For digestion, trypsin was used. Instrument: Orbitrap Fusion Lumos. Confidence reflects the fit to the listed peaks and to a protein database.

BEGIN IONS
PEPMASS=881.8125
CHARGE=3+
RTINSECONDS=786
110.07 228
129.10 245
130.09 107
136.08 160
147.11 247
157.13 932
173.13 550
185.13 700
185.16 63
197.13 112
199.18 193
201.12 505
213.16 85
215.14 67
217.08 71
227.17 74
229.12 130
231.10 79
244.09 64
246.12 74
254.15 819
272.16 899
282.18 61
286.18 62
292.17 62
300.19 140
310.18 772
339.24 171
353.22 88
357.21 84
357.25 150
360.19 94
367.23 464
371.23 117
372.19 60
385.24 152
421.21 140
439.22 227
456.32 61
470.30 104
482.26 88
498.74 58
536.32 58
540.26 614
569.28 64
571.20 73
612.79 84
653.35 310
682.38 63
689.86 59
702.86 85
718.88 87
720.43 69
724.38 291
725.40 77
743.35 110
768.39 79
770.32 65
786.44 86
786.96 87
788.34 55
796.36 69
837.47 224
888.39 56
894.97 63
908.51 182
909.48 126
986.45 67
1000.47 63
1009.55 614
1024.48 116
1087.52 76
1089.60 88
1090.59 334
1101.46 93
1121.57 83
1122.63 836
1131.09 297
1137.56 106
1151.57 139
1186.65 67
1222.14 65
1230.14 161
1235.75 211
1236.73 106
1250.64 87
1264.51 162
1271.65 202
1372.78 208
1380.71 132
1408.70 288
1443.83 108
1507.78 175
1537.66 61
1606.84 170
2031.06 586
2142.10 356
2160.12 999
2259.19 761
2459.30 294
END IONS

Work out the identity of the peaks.
110.07 H immonium, 129.10 y1-H2O, 130.09 y1-NH3, 136.08 Y immonium, 147.11 y1, 157.13 a2, 173.13 internal-LS-CO, 185.13 b2, 185.16 internal-IV-CO, 197.13 internal-LT-H2O, 199.18 internal-IL-CO, 201.12 internal-LS, 213.16 internal-IV, 215.14 internal-LT, 217.08 internal-ES, 227.17 internal-IL, 229.12 internal-VE, 231.10 internal-TE, 244.09 internal-QD, 254.15 b3-H2O, 272.16 b3, 282.18 internal-SIV-H2O, 286.18 internal-LTA, 292.17 y2-H2O, 300.19 internal-SIV, 310.18 y2, 357.25 a4, 367.23 b4-H2O, 372.19 internal-QDK, 385.24 b4, 421.21 y3-H2O, 439.22 y3, 540.26 y4, 653.35 y5, 682.38 b7-H2O, 724.38 y6, 837.47 y7, 894.97 b17-H2O^2+, 908.51 y8, 1009.55 y9, 1121.57 y20-NH3^2+, 1122.63 y10, 1186.65 y21^2+, 1230.14 y22^2+, 1271.65 b12, 1372.78 y12, 1380.71 a13, 1408.70 b13, 1443.83 y13, 2031.06 y18, 2142.10 y19-H2O, 2160.12 y19, 2259.19 y20, 2459.30 y22

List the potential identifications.
ALSIVESEQDKAHILTALAITEYK (prob. 99%)

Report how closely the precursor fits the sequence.
With a calculated m/z of 881.8128, the error comes to -0.4 ppm.

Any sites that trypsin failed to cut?
1 left uncut: after K11.